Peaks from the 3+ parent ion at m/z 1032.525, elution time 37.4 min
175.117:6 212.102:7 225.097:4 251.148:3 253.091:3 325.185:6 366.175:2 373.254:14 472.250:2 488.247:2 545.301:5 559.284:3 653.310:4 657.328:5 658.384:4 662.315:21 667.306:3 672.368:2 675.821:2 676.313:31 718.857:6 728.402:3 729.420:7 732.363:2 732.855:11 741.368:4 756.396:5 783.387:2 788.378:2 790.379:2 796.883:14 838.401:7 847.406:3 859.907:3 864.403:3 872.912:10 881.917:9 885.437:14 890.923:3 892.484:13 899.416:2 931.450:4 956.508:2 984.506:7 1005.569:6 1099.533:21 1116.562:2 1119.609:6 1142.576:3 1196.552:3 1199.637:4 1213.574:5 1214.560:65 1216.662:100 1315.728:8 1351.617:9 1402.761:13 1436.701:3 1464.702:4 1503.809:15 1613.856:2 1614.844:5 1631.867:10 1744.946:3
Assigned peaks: 175.117 -> y1 +R; 373.254 -> y3 +VV; 545.301 -> y5 +GD; 658.384 -> y6 +I; 729.420 -> y7 +A; 892.484 -> y8 +Y; 1005.569 -> y9 +I; 1119.609 -> y10 +N; 1216.662 -> y11 +P; 1315.728 -> y12 +V; 1402.761 -> y13 +S; 1503.809 -> y14 +T; 1631.867 -> y15 +Q; 1744.946 -> y16 +L; 472.250 -> b4; 657.328 -> b6 +GQ; 756.396 -> b7 +V; 885.437 -> b8 +E; 984.506 -> b9 +V; 1099.533 -> b10 +N[+0.9840]; 1214.560 -> b11 +D; 1351.617 -> b12 +H; 676.313 -> b12++; 1464.702 -> b13 +L; 732.855 -> b13++; 796.883 -> b14++ +Q; 847.406 -> b15++ +T; 890.923 -> b16++ +S; 1199.637 -> y11-NH3; 1613.856 -> y15-H2O; 1614.844 -> y15-NH3; 1196.552 -> b11-H2O; 667.306 -> b12-H2O++; 838.401 -> b15-H2O++; 881.917 -> b16-H2O++; 931.450 -> b17-H2O++; 728.402 -> a7; 956.508 -> a9; 1436.701 -> a13; 212.102 -> int PN; 225.097 -> int DH-CO; 251.148 -> int HL; 253.091 -> int DH; 325.185 -> int PNI; 366.175 -> int DHL; 488.247 -> int PNIY; 559.284 -> int PNIYA; 672.368 -> int PNIYAI
Best match: ISDRGQVEVN[+0.9840]DHLQTSVPNIYAIGDVVR
Assignment confidence: secure, 98%
Modified residues: deamidation on N10; Intensity explained: 86%; Cleavages seen: 21 of 27; Organism: Flavobacterium johnsoniae

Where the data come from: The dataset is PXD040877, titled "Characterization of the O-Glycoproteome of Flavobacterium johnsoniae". The biological material was derived from Flavobacterium johnsoniae UW101. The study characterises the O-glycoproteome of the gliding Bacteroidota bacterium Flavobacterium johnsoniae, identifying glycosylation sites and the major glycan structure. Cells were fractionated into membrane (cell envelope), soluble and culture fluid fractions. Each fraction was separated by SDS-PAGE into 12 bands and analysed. The sample: strain: UW101; material: soluble fraction; extract: SDS-PAGE gel bands, trypsin digest. The peptides result from digestion with trypsin. Source instrument: Orbitrap Fusion Lumos.